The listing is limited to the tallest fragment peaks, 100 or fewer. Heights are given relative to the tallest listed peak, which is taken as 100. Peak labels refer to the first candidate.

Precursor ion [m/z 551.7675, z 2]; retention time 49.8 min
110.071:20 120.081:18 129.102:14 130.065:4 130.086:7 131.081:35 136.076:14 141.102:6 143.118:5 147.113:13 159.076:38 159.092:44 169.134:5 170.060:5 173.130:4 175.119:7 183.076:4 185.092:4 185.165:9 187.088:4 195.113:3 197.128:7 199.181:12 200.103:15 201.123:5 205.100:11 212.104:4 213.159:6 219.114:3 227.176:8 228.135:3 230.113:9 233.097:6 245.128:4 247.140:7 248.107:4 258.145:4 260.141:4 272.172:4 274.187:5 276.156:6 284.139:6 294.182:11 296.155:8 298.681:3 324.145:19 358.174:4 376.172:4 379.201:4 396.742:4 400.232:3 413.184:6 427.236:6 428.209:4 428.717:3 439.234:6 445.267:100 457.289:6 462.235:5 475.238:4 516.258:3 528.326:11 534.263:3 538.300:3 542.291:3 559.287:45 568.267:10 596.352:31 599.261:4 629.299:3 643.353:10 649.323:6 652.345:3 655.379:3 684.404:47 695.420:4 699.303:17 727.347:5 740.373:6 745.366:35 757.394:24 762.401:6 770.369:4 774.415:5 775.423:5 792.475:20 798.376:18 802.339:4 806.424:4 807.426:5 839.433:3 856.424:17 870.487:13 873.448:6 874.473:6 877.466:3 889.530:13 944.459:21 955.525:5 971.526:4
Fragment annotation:
mz,ion
147.113,y1
276.156,y2
462.235,y3
559.287,y4
745.366,y5
944.459,y7
159.076,b2
230.113,b3
358.174,b4
129.102,y1-18
130.086,y1-17
258.145,y2-18
428.209,y6-18(2+)
212.104,b3-18
131.081,a2
413.184,internal PWE
599.261,internal WPWE
159.092,W immonium
Hits:
1) SAAQWPWEK (good)
Chemical formula: C52H71N13O14; Theoretical neutral mass: 1101.5243 Da; Bond coverage: 7 of 8; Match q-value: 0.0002; From protein: Protein O-glucosyltransferase 1 (Poglut1, Q8BYB9); Position in protein: 194-202; Order not shown by the fragments: S1-A2
Probable second peptide in the scan: HWPFMVVNDAGRPK, 3+, precursor 551.95. Ions: b2 324.145, y4 457.289, y5 528.326, b4 568.267, y6 643.353, b5 699.303, y7 757.394, b6 798.376

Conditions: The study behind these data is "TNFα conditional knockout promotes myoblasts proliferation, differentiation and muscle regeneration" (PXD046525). In terms of species, the sample is from Mus musculus. The sample: material: primary myoblasts; genotype: floxed control (Tnf flox); time: 2 days differentiation; extract: nuclear protein fraction. Protease: trypsin. Spectra from Orbitrap Exploris 480, fragmentation method HCD.